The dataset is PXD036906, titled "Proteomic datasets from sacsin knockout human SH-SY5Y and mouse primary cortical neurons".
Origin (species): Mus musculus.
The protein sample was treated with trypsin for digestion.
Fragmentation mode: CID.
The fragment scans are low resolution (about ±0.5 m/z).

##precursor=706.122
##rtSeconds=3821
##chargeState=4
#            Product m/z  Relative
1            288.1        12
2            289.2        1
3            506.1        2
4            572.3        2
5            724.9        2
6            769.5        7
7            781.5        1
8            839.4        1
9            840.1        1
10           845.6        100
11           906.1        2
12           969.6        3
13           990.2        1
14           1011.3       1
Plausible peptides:
1. [TMT6plex]-RC[Carbamidomethyl]EAPPAPNLLLTC[Carbamidomethyl]DRPDLDLR | 0.90
Formula: C117[13C]4H202N35[15N]O37S2
Backbone bonds with an ion: 4 of 21
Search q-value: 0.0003
Source protein: Ephrin-B3 (Efnb3, O35393)
Species: Mus musculus
Measured neutral mass: 2820.459 Da
Residues whose order the peaks leave open: R1-A7, P8-D15, R16-D18, L19-D20, L21-R22
Peak labels:
* 288.1 = y2
* 506.1 = b7 2+
* 769.5 = b18 3+
* 845.6 = b20 3+
* 906.1 = y15 2+
* 969.6 = b15 2+